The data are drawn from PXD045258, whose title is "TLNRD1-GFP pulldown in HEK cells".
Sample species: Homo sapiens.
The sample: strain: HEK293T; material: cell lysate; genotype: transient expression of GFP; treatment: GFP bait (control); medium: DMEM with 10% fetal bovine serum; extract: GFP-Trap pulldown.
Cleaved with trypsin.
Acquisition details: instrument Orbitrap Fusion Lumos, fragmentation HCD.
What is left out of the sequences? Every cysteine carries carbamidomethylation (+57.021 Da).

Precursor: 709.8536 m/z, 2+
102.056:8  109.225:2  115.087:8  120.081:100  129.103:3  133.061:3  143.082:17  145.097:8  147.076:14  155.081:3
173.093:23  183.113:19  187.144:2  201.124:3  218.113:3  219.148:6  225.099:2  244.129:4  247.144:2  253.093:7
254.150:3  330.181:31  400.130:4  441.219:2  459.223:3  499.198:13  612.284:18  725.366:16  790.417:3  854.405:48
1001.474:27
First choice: DHM(+15.99)VLLEFVTAAG
Chance of being right: 99%
Alternatives: nothing close
Elemental formula: C63H99N15O20S; Monoisotopic mass: 1417.6912 Da; Explained intensity: 87%; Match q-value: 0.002; Species: Aequorea victoria; Observed mass: 1417.693 Da; Stretches of unproven order: D1-H2, V9-T10, A12-G13
Peak assignments: 102.056 -> Imm-E | 115.087 -> int. AA-CO | 120.081 -> Imm-F | 143.082 -> int. AA | 145.097 -> int. TA-CO | 147.076 -> y2+ | 155.081 -> int. TA-H2O | 173.093 -> int. TA | 183.113 -> int. VT-H2O | 201.124 -> int. VT | 218.113 -> y3+ | 219.148 -> int. FV-CO | 225.099 -> a2+ | 244.129 -> int. TAA | 247.144 -> int. FV | 253.093 -> b2+ | 400.130 -> b3+ | 499.198 -> b4+ | 612.284 -> b5+ | 725.366 -> b6+ | 854.405 -> b7+ | 1001.474 -> b8+